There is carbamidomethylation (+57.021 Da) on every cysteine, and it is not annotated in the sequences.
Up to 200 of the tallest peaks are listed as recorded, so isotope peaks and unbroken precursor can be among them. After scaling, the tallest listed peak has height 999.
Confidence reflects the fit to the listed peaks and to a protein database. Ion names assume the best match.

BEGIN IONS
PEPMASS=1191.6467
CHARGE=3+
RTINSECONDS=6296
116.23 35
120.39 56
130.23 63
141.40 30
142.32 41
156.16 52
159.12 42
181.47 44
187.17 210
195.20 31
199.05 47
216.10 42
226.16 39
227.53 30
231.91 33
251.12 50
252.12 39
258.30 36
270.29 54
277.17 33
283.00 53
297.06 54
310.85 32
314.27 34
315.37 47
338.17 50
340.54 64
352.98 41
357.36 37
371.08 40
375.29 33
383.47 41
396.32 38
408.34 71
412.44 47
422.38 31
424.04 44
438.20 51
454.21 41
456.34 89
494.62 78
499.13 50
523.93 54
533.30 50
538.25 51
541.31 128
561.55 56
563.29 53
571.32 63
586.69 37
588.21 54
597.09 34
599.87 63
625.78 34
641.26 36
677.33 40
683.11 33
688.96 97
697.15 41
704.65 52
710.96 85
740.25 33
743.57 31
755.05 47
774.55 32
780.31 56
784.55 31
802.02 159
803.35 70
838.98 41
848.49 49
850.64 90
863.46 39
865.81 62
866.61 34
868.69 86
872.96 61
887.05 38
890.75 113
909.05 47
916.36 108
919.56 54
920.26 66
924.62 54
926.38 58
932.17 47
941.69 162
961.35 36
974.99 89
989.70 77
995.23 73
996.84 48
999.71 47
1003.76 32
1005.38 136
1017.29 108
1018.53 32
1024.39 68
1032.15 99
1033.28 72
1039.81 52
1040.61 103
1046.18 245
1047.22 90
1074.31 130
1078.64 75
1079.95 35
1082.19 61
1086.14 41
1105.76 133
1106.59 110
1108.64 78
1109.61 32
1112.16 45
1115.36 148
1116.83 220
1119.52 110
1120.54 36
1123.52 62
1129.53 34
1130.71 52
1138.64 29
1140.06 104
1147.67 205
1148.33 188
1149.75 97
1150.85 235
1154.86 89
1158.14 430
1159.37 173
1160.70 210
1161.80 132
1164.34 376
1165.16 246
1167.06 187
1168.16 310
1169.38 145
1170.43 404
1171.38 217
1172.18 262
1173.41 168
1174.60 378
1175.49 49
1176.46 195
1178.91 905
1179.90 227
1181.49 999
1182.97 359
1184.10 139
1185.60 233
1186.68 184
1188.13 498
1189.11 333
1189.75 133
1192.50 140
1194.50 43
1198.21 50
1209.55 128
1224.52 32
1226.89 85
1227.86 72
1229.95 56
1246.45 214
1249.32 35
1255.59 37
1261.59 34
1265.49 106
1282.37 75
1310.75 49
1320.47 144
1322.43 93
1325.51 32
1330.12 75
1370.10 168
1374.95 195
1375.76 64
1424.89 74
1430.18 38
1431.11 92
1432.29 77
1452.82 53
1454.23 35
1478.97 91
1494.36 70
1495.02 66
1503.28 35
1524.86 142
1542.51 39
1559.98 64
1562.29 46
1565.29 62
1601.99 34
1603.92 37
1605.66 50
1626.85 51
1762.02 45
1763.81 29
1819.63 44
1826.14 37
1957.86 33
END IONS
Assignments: 541.31 = y_5, 868.69 = y_8, 1226.89 = y_12, 1826.14 = y_17, 1265.49 = y_23²⁺, 1431.11 = y_26²⁺, 187.17 = b_2, 456.34 = b_5, 1174.60 = b_22²⁺, 850.64 = y_8-H2O, 159.12 = a_2, 1185.60 = precursor-H2O³⁺, 1227.86 = y_12 M+1
Putative peptide: SVAPTIGSIFAPDPKHELPFELGMGLVNNPLALK
Match probability: 90%
Lower-ranked matches: -
PTMs: none
Elemental formula: C165H262N40O46S
Monoisotopic mass: 3571.9113 Da
Explained intensity: 8%
Bonds covered: 8 of 33
Residues the ladder does not order: S1-V2, A3-T5, I6-S8, I9-A11, P12-E17, L18-L22, G23-L26, V27-N29, P30-K34

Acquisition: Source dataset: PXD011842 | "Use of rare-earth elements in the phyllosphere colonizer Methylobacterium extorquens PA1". Organism(s): Methylorubrum extorquens PA1. Sample details: strain: PA1; material: bacterial cells; setting: in planta (Arabidopsis thaliana phyllosphere). Protein digestion was performed with trypsin. Fragmentation: HCD; instrument: Orbitrap Fusion. The fragment scans are low resolution (about ±0.5 m/z).